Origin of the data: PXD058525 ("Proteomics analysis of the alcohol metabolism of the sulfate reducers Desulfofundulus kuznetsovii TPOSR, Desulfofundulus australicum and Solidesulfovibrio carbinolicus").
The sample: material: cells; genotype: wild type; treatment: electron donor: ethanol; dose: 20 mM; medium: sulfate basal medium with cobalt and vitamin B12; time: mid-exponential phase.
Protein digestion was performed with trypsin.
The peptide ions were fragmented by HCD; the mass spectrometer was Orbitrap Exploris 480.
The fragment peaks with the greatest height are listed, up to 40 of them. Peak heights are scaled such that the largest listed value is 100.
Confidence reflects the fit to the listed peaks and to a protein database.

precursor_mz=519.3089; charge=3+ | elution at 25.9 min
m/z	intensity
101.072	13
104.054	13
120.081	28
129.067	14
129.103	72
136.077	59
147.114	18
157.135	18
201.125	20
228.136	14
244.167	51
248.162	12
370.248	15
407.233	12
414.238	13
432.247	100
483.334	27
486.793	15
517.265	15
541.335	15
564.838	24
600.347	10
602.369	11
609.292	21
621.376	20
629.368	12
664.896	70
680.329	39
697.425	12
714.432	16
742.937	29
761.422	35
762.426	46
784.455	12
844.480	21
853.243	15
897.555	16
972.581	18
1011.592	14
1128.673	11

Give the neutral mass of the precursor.
From (m/z − 1.00728) × 3 we get 1554.905 Da.

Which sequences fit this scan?
1) AGVSIGVKDLAIPSTK (0.99)

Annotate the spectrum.
147.114: y1, 248.162: y2, 432.247: y4, 844.480: y8, 972.581: y9, 486.793: y9^2, 1128.673: y11, 564.838: y11^2, 621.376: y12^2, 664.896: y13^2, 714.432: y14^2, 742.937: y15^2, 129.067: b2, 228.136: b3, 414.238: b9^2, 1011.592: b11, 129.103: y1-H2O, 602.369: b13-H2O^2, 101.072: a2, 201.125: SI internal
Apparently also in the isolation window: KAAVLYDIASDYPK/3 at m/z 518.62, with 244.167: y2, 370.248: b4, 407.233: y3, 483.334: b5, 609.292: y5, 680.329: y6, 761.422: b7